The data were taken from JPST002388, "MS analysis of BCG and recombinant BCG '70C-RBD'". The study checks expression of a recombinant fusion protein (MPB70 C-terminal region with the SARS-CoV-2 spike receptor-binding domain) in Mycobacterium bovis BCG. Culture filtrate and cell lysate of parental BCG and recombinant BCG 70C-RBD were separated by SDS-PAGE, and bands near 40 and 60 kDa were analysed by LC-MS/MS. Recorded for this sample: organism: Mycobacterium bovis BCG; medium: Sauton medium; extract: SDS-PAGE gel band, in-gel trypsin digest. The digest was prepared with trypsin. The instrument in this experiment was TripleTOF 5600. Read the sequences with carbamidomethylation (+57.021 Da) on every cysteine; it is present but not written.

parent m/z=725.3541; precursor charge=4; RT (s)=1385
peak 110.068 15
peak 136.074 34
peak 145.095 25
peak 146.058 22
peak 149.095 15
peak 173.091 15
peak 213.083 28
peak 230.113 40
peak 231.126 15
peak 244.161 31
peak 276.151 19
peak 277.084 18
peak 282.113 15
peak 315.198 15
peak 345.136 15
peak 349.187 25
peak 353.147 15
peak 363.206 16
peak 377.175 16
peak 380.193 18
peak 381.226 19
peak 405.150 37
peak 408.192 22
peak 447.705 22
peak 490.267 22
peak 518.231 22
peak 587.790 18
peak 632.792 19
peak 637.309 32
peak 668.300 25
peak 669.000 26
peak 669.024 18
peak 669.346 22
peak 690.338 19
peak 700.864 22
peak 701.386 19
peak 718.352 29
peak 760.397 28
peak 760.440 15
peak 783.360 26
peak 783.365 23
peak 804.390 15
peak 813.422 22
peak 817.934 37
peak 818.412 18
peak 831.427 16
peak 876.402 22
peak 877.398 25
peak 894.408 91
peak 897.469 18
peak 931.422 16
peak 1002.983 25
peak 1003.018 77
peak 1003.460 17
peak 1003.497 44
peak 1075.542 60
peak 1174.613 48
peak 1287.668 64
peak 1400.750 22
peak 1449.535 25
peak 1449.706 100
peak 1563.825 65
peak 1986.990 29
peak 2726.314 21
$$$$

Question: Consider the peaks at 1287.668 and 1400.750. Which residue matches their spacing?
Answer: It works out to 113.082, which fits leucine or isoleucine (L/I) (residue mass 113.084).

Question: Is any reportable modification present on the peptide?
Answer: Yes, this peptide has oxidation on M6.

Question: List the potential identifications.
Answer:
1. TAGFIM[Oxidation]EQPDSAAYLIVDEAHLEHPK (99%)

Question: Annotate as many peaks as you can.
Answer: y(2) = 244.161, y(3) = 381.226, y(6) = 760.397, y(10) 2+ = 587.790, y(11) = 1287.668, y(12) = 1400.750, y(13) = 1563.825, y(14) 2+ = 817.934, y(18) 2+ = 1003.018, y(18) 3+ = 669.000, y(24) = 2726.314, b(2) = 173.091, b(3) = 230.113, b(4) = 377.175, b(5) = 490.267, b(6) = 637.309, b(8) = 894.408, y(7)-H2O = 813.422, y(18)-H2O = 1986.990, b(8)-H2O = 876.402, a(2) = 145.095, a(4) = 349.187, prec 2+ = 1449.706, int. M[Oxidation]E = 277.084, int. HLE = 380.193, int. FIM[Oxidation] = 408.192, int. IM[Oxidation]EQ = 518.231, immonium H = 110.068, immonium Y = 136.074, b(8)-H2O 13C = 877.398

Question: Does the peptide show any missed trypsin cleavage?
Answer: The peptide contains none.